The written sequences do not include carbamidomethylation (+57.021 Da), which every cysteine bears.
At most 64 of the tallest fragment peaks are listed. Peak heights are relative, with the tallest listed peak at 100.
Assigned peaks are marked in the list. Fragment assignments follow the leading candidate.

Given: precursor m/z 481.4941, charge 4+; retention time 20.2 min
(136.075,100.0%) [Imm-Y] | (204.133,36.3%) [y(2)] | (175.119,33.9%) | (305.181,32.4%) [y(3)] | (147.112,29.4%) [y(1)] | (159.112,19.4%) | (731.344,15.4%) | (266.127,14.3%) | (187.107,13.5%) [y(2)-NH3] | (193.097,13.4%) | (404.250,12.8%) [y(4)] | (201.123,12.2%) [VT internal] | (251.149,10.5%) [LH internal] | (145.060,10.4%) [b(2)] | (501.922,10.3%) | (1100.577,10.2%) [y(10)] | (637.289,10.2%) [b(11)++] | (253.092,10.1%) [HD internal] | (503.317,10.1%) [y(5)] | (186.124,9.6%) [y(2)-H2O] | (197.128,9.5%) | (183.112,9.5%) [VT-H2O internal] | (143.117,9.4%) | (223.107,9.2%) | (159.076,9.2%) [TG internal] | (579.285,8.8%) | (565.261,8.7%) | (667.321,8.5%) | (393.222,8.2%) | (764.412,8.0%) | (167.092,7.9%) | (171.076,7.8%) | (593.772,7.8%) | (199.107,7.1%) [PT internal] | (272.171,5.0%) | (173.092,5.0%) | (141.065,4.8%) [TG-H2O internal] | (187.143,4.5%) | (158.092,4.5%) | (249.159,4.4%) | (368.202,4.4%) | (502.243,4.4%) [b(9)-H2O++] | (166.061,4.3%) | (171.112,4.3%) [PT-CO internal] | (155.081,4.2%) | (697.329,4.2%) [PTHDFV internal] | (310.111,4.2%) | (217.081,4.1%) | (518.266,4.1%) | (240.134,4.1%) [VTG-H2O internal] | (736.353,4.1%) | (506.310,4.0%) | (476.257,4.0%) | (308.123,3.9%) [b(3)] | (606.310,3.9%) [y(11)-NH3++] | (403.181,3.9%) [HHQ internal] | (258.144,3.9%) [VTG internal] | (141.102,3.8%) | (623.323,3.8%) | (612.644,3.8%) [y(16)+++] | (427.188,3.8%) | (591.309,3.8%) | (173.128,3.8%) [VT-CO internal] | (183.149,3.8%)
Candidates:
1) SGYLHHQPTHDFVVTGK - almost certain, 99%
Modified residues: none
Chemical formula: C87H127N25O25
Theoretical neutral mass: 1921.9435 Da
Precursor error: +2.0 ppm
Intensity explained: 57%
Bond coverage: 10 of 16
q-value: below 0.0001
Organism: Phaeodactylum tricornutum
Neutral mass: 1921.947 Da
Residues the ladder does not order: L4-Q7, P8-D11

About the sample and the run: The sample comes from Phaeodactylum tricornutum. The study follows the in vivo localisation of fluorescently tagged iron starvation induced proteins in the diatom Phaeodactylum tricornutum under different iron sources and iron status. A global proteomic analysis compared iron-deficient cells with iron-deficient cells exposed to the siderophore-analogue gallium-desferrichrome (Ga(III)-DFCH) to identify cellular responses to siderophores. Sample details: material: cells. Digestion: trypsin. The measurements were made on Q Exactive Plus.